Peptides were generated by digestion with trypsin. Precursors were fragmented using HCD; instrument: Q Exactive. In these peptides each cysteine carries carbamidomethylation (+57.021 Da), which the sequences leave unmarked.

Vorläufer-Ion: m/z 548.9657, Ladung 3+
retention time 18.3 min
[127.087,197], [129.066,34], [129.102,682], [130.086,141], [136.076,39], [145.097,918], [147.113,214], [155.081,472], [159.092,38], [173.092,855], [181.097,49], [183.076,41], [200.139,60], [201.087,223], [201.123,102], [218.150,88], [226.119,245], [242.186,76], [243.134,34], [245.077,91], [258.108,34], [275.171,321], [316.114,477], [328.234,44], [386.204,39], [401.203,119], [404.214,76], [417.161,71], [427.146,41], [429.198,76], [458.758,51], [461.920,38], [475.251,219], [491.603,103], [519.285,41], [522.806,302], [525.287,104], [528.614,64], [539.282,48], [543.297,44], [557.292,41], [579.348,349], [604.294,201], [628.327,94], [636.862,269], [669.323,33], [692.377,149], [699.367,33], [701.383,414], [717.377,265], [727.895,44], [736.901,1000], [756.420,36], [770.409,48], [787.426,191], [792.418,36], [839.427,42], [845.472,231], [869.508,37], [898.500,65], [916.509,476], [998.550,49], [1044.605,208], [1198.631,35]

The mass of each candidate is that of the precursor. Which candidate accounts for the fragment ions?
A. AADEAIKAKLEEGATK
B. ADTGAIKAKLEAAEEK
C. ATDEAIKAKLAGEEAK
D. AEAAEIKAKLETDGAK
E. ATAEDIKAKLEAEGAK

ATAEDIKAKLEAEGAK, choice E.

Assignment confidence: firm, 99%
Marked peaks: 147.113 y1, 218.150 y2, 275.171 y3, 404.214 y4, 475.251 y5, 604.294 y6, 717.377 y7, 845.472 y8, 916.509 y9, 458.758 y9^2+, 1044.605 y10, 522.806 y10^2+, 579.348 y11^2+, 636.862 y12^2+, 701.383 y13^2+, 736.901 y14^2+, 491.603 y14^3+, 787.426 y15^2+, 525.287 y15^3+, 173.092 b2, 129.102 y1-18, 130.086 y1-17, 200.139 y2-18, 201.123 y2-17, 386.204 y4-18, 699.367 y7-18, 898.500 y9-18, 692.377 y13-18^2+, 727.895 y14-18^2+, 155.081 b2-18, 226.119 b3-18, 145.097 a2, 129.066 GA internal, 183.076 AE-18 internal, 201.087 AE internal, 242.186 IK internal, 243.134 LE internal, 245.077 ED internal, 258.108 AEG internal, 316.114 AED internal, 328.234 KAK internal, 417.161 TAED internal, 429.198 AEDI internal